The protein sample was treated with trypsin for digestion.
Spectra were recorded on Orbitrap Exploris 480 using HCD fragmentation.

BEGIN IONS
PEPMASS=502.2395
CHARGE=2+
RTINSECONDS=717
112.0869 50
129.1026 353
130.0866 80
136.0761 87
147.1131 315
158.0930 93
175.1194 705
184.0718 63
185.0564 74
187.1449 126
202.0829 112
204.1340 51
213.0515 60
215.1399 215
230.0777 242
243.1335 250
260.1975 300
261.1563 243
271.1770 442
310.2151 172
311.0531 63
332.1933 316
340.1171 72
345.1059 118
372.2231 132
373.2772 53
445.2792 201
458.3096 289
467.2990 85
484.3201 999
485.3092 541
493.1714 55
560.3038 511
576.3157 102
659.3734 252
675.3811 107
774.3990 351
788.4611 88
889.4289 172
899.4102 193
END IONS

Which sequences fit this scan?
NDDVDIAGGK
Confidence: secure
Close rivals: n/a

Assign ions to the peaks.
ion	m/z
y6	560.3038
y1-H2O	129.1026
y8	774.3990
y4	332.1933
y1	147.1131
y7	659.3734
y3	261.1563
b2	230.0777
y5	445.2792
y9	889.4289
b3	345.1059
a2	202.0829
y1-NH3	130.0866
b2-NH3	213.0515
y2	204.1340

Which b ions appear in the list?
b2 and b3.

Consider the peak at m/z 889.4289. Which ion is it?
The identity of the m/z 889.4289 peak is y9: the last 9 residues (DDVDIAGGK), charge 1+.

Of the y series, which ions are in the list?
y1, y2, y3, y4, y5, y6, y7, y8 and y9.